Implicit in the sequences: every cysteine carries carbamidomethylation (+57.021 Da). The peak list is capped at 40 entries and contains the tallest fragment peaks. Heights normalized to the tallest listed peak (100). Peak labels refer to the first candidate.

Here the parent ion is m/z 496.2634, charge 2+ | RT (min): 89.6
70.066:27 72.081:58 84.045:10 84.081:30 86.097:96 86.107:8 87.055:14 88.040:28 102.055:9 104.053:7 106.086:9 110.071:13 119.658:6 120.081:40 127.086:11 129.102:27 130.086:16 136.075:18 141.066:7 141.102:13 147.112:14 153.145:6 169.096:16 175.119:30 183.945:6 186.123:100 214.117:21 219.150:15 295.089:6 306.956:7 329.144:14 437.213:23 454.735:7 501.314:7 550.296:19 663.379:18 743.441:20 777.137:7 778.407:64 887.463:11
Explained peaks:
- a2+, 186.123
- immonium L/I, 86.097
- y6+, 778.407
- immonium V, 72.081
- immonium F, 120.081
- y1+, 175.119
- immonium D, 88.040
- y3+, 437.213
- b2+, 214.117
- y4+, 550.296
- y5+, 663.379
- b3+, 329.144
- a1+, 87.055
Possible peptides:
- NVDLIFDR - 99%
Modified residues: none
Elemental formula: C44H70N12O14
Calculated mass: 990.5134 Da
Mass error: -1.2 ppm

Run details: The analysed material came from Bacillus atrophaeus ATCC 9372. The digest was prepared with trypsin. Which instrument? Q Exactive HF.